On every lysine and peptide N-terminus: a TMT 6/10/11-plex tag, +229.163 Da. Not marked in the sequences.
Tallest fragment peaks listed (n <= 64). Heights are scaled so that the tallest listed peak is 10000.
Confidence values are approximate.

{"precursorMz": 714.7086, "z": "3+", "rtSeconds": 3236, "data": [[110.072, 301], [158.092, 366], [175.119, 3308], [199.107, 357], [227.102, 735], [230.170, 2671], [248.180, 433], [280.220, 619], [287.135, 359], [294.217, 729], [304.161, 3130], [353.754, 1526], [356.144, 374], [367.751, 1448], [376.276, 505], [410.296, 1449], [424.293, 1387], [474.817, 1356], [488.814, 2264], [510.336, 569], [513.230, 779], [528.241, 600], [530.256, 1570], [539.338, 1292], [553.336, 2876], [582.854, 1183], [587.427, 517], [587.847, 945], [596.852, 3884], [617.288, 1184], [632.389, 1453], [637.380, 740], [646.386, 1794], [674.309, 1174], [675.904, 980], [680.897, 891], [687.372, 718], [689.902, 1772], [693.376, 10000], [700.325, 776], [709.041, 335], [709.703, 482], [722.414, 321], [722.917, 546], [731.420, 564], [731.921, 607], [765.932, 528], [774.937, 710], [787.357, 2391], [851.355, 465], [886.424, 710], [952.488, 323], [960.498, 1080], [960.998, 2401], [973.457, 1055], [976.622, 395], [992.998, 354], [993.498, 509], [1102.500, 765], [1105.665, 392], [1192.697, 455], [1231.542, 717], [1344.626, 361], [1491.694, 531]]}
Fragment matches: 693.376 (p-CH4SO^3+), 596.852 (b6^2+), 175.119 (y1), 304.161 (y2), 553.336 (b5^2+), 230.170 (tag ion), 787.357 (y7-CH4SO), 488.814 (b4^2+), 646.386 (b7^2+), 689.902 (b8^2+), 530.256 (y4), 367.751 (b2^2+), 424.293 (b3^2+), 617.288 (y5), 973.457 (y9-CH4SO), 587.847 (b6-H2O^2+), 680.897 (b8-H2O^2+), 513.230 (y4-NH3), 700.325 (y6-CH4SO), 1102.500 (y10-CH4SO), 637.380 (b7-H2O^2+), 227.102 (int(PE)), 294.217 (b1^2+), 1231.542 (y11-CH4SO), 886.424 (y8-CH4SO), 1491.694 (y13-CH4SO), 587.427 (b1), 851.355 (y7), 1192.697 (b6), 976.622 (b4), 1105.665 (b5), 356.144 (int(PEE)), 158.092 (y1-NH3), 1344.626 (y12-CH4SO), 287.135 (y2-NH3), 199.107 (int(PE-CO))
Peptide: KFLEESVSM[Oxidation]SPEER
Chance of being right: 99%
Mods: oxidation on M9; Molecular formula: C87[13C]8H154N20[15N]2O31S; Theoretical neutral mass: 2141.1080 Da; Backbone bonds with an ion: 12 of 13; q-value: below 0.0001; Measured neutral mass: 2141.104 Da; Residues the ladder does not order: P11-E12

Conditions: Sample species: Equus caballus. Experimental condition: strain: Warmblood; material: gluteus medius muscle; mixed groups: myofibrillar myopathy and control horses in one TMT10 set; extract: RIPA buffer protein extract, tryptic peptides. Proteins were subjected to digestion with trypsin. Instrument = Q Exactive HF.